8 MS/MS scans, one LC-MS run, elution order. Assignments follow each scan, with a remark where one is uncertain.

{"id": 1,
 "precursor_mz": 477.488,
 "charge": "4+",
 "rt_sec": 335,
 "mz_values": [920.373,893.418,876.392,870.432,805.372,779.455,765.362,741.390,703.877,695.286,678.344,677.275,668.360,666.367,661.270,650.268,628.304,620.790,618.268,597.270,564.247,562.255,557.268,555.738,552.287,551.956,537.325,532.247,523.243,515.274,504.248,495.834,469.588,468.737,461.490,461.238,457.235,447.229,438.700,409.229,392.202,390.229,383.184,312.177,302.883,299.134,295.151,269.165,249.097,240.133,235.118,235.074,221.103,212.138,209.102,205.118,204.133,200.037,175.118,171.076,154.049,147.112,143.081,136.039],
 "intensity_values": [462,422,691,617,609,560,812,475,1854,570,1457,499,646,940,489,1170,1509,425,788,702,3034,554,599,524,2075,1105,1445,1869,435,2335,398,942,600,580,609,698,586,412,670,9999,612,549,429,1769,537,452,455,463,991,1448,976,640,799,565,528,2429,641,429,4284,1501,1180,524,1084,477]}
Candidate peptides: {"SM[Oxidation]QHASRPTDIEKPHR at M+1": "98%"}
Peak labels: y1 175.118; y2 312.177; y3 409.229; y3++ 205.118; y4 537.325; y4++ 269.165; y5 666.367; y6 779.455; y6++ 390.229; y11++ 668.360; y12++ 703.877; y12+++ 469.588; y13+++ 515.274; b2 235.074; b10++ 564.247; b11++ 620.790; y2-NH3 295.151; y3-NH3 392.202; b2-CH4SO 171.076; b3-CH4SO 299.134; b10-NH3++ 555.738; precursor-CH4SO++++ 461.238; int. HA 209.102; int. PH 235.118; precursor-CH4SO++++ M+1 461.490

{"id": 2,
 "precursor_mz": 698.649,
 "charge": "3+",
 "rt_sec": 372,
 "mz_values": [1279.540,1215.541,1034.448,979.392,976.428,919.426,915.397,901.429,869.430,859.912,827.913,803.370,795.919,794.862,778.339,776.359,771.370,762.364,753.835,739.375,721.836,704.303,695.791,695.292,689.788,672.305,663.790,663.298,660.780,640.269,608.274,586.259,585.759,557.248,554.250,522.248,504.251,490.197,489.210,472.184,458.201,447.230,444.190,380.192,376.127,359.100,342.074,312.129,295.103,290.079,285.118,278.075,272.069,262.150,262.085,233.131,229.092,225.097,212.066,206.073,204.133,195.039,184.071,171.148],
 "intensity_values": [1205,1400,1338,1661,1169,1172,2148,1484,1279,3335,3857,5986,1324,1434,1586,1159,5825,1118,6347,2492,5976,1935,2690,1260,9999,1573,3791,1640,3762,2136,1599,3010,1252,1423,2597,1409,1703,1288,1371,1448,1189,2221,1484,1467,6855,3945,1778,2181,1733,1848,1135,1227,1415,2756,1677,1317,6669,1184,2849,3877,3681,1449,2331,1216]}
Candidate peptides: {"NNM[Oxidation]IVVQGDKHQMM[Dioxidation]SEGK": "45%", "NNM[Oxidation]IVVQGDKHQM[Dioxidation]MSEGK": "40%"}
Peak labels (first sequence): y2 204.133; y8 979.392; y8++ 490.197; y9++ 554.250; y11 1279.540; y11++ 640.269; y12++ 704.303; y13++ 753.835; y14++ 803.370; y15++ 859.912; b2 229.092; b3 376.127; b4 489.210; y12-H2O++ 695.292; y12-NH3++ 695.791; y14-NH3++ 794.862; b2-NH3 212.066; b3-CH4SO 312.129; b3-NH3 359.100; b4-NH3 472.184

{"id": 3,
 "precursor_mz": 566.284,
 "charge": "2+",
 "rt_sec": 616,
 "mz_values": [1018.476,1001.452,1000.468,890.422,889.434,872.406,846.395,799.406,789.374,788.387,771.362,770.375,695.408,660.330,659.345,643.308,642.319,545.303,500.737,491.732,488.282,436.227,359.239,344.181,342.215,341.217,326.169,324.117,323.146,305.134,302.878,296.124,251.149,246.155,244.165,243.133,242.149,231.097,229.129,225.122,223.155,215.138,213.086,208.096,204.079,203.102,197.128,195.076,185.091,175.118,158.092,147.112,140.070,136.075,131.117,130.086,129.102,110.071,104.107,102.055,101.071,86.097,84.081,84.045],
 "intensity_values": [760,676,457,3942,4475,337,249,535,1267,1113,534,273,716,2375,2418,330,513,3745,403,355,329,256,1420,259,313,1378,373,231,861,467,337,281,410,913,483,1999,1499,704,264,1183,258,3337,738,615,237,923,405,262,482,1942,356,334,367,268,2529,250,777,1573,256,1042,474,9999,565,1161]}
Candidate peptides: {"LQ[Deamidated]TENGELAR": "45%", "LQTEN[Deamidated]GELAR": "45%"}
Peak labels (first sequence): y1 175.118; y2 246.155; y3 359.239; y4 488.282; y5 545.303; y6 659.345; y7 788.387; y8 889.434; y9 1018.476; b2 243.133; b3 344.181; y1-NH3 158.092; y2-NH3 229.129; y3-NH3 342.215; y6-NH3 642.319; y7-H2O 770.375; y7-NH3 771.362; y8-NH3 872.406; y9-H2O 1000.468; y9-NH3 1001.452; y9-H2O++ 500.737; b2-H2O 225.122; b3-H2O 326.169; a2 215.138; int. Q[Deamidated]T-CO 203.102; int. Q[Deamidated]T-H2O 213.086; int. Q[Deamidated]T 231.097; Imm-E-H2O 84.045; Imm-L/I 86.097; Imm-E 102.055

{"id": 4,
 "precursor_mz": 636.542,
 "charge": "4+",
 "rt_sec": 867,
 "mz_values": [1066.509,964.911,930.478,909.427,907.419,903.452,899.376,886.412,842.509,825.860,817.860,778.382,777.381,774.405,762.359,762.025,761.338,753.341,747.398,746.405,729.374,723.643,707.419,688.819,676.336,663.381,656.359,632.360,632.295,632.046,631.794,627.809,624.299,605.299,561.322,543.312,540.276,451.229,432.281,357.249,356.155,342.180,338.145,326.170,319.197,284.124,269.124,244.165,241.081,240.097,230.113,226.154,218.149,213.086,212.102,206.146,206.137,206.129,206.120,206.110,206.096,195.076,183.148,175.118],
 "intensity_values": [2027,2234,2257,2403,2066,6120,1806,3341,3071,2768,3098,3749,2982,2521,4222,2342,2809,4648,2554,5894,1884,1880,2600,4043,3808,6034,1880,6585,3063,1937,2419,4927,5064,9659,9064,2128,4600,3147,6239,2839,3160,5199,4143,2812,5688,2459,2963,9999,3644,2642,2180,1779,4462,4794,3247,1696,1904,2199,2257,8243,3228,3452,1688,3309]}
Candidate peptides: {"VKEM[Oxidation]TERLEDEEEM[Dioxidation]NAELTAK": "90%"}
Peak labels: y2 218.149; y3 319.197; y4 432.281; y5 561.322; y6 632.360; y7 746.405; y8 909.427; b5 605.299; b10++ 624.299; b11++ 688.819; b12++ 753.341; b13++ 817.860; b14++ 899.376; y5-H2O 543.312; y7-NH3 729.374

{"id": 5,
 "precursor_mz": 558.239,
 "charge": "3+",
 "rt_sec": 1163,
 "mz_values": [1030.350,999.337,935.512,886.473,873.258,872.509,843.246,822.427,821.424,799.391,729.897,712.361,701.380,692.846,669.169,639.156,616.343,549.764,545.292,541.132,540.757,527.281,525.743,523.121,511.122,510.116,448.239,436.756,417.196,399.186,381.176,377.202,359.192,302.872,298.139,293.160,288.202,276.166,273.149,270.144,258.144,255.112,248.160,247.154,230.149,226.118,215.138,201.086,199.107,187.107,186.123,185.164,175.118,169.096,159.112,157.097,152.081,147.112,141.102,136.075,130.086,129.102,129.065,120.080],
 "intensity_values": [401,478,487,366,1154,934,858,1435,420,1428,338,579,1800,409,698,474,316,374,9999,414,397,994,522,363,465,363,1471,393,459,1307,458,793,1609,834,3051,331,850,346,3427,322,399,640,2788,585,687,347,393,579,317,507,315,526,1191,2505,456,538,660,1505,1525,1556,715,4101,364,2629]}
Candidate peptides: {"VSGENEFGVGVPAETK + an iron(III) ion in place of three protons (+52.911 Da) (site open)": "90%"}
Peak labels: y1 147.112; y2 248.160; y3 377.202; y4 448.239; y5 545.292; y5++ 273.149; y7 701.380; b2 187.107; b6 669.169; b8 873.258; y1-H2O 129.102; y1-NH3 130.086; y2-H2O 230.149; y3-H2O 359.192; y5-H2O 527.281; b2-H2O 169.096; b3-H2O 226.118; a2 159.112; int. GV 157.097; int. AE 201.086; int. PAE 298.139; int. PAET 399.186; Imm-F 120.080

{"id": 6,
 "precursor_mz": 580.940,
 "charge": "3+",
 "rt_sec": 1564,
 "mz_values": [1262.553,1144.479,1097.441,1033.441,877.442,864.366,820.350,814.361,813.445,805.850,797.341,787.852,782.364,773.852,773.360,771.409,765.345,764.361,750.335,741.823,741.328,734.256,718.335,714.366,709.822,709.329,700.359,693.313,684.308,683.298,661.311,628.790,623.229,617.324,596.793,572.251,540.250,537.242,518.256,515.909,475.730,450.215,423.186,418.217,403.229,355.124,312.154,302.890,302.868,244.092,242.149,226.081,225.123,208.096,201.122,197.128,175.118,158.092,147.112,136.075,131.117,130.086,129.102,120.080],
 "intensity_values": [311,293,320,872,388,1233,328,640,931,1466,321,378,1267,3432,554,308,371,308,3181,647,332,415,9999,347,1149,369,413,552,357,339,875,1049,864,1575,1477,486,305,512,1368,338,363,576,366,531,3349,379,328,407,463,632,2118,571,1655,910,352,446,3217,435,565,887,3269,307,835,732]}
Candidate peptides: {"LQNEIEDLM[Oxidation]VDVER with a sodium ion in place of a proton (+21.982 Da) (unlocalised)": "90%"}
Peak labels: y1 175.118; y3 403.229; y4 518.256; y5 617.324; y6 764.361; y7 877.442; y9++ 572.251; y10++ 628.790; y11++ 693.313; y12++ 750.335; y13++ 814.361; b2 242.149; b7 864.366; y1-NH3 158.092; y6-CH4SO 700.359; y7-CH4SO 813.445; y9-CH4SO++ 540.250; y10-CH4SO++ 596.793; y11-CH4SO++ 661.311; y11-H2O++ 684.308; y12-CH4SO++ 718.335; y12-H2O++ 741.328; y12-NH3++ 741.823; y13-CH4SO++ 782.364; y13-NH3++ 805.850; b2-NH3 225.123

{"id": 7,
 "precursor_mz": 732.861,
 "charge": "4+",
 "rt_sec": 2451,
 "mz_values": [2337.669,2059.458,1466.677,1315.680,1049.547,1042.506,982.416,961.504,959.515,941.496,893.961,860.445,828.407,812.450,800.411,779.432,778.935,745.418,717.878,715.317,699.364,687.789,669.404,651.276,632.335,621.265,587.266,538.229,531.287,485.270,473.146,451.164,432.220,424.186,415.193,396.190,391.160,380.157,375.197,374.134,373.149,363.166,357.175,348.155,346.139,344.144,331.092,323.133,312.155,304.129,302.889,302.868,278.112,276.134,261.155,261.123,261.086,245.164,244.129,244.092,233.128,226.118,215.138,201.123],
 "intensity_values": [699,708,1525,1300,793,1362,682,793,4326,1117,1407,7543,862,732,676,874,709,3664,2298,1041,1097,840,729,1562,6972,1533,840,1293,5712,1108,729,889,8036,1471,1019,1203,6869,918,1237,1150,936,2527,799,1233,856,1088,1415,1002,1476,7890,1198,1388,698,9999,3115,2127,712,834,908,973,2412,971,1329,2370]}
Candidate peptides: {"[Delta:H(2)C(2)]-NYSPYYNTIDDLKDQIVDLTVGNNK": "90%"}
Peak labels: y2 261.155; y3 375.197; y4 432.220; y5 531.287; y6 632.335; y7 745.418; y8 860.445; y9 959.515; y12 1315.680; y14++ 778.935; y16++ 893.961; b2 304.129; b3 391.160; b5 651.276; y2-NH3 244.129; y4-NH3 415.193; y9-H2O 941.496; b3-H2O 373.149; b3-NH3 374.134; a2 276.134; a3 363.166; int. TV 201.123; int. TI 215.138; int. PY-CO 233.128; int. DQ 244.092; int. PY 261.123; int. YN 278.112; int. IDD 344.144; int. YSP 348.155; int. DQI 357.175; int. PYY 424.186; int. LKDQ 485.270; int. PYYN 538.229; y14++ M+1 779.432

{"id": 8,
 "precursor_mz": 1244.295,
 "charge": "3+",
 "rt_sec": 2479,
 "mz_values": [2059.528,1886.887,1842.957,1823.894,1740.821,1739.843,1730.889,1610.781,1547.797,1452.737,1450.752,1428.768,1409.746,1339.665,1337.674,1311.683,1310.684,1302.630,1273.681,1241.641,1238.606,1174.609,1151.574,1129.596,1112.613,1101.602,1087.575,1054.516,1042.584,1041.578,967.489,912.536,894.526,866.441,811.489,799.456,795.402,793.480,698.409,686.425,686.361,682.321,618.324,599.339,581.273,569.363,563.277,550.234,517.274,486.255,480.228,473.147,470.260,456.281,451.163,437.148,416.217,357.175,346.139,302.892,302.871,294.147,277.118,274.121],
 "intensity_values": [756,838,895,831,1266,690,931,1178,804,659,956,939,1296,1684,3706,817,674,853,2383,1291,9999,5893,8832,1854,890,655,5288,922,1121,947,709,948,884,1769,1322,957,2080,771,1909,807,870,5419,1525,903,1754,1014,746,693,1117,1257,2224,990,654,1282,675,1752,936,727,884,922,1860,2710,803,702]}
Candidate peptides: {"EIKDIVLTEAESVGSSAIFEC[Carbamidomethyl]LVSPSTAITTWM[Oxidation]K at M+2": "99%"}
Peak labels: y2 294.147; y3 480.228; y4 581.273; y5 682.321; y6 795.402; y7 866.441; y8 967.489; y9 1054.516; y10 1151.574; y11 1238.606; y12 1337.674; y13 1450.752; y14 1610.781; y15 1739.843; y16 1886.887; b4 486.255; b5 599.339; b6 698.409; b7 811.489; b8 912.536; b9 1041.578; b10 1112.613; b11 1241.641; b18 1842.957; y2-NH3 277.118; y4-CH4SO 517.274; y5-CH4SO 618.324; y10-CH4SO 1087.575; y11-CH4SO 1174.609; y12-CH4SO 1273.681; b7-H2O 793.480; b8-H2O 894.526; b12-H2O 1310.684; b13-H2O 1409.746; int. C[Carbamidomethyl]L 274.121; int. PSTA 357.175; int. FEC[Carbamidomethyl] 437.148; int. KDIV 456.281; int. PSTAI 470.260; int. IFEC[Carbamidomethyl] 550.234; b9 M+1 1042.584; b12-H2O M+1 1311.683

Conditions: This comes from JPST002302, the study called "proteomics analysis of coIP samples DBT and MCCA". Species sampled: Mus musculus. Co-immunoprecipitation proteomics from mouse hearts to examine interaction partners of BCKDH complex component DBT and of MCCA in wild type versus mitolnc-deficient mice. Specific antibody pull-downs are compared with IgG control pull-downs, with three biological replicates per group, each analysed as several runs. The sample: genotype: wild type; treatment: anti-MCCA antibody pull-down. Proteolysis was carried out with trypsin. Instrument used: Q Exactive. Fragmentation used: HCD.